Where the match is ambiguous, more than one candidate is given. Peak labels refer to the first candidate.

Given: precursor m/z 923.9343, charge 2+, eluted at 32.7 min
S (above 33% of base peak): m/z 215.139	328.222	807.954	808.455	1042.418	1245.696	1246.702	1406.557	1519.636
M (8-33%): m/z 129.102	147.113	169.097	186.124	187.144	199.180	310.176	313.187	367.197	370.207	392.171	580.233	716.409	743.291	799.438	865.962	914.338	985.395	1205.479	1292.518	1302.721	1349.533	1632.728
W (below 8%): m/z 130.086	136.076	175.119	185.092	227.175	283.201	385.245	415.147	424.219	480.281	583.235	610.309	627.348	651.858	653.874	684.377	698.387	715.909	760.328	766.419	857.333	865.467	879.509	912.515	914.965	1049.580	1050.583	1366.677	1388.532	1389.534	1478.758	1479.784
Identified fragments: 1406.557 y14, 215.139 b2, 1042.418 y10, 328.222 b3, 1519.636 y15, 187.144 a2, 1349.533 y13, 1205.479 y11, 580.233 y5, 985.395 y9, 1292.518 y12, 743.291 y6, 392.171 y3, 1632.728 y16, 199.180 LI-CO internal, 1389.534 y14-NH3, 136.076 Y immonium, 227.175 LI internal, 857.333 y7, 175.119 y1, 760.328 y15++
ID: TLIIGGSYGAGNYGMC(+57.02)GR
Chance of being right: 99%
Modified residues: carbamidomethylation on C16; Molecular formula: C78H123N23O25S2; Calculated mass: 1845.8502 Da; Mass error: +2.1 ppm; Taxon: Homo sapiens; Residues whose order the peaks leave open: T1-L2, A10-G11, G14-M15, C16-G17

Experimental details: This sample is of Homo sapiens origin. Conditions of this sample: run type: fraction series; strain: Hep3B; material: cells; health: hepatocellular carcinoma; method: Q Exactive, data-dependent LC-MS/MS; fraction: fraction 11. Tandem mass spectra were obtained by HCD.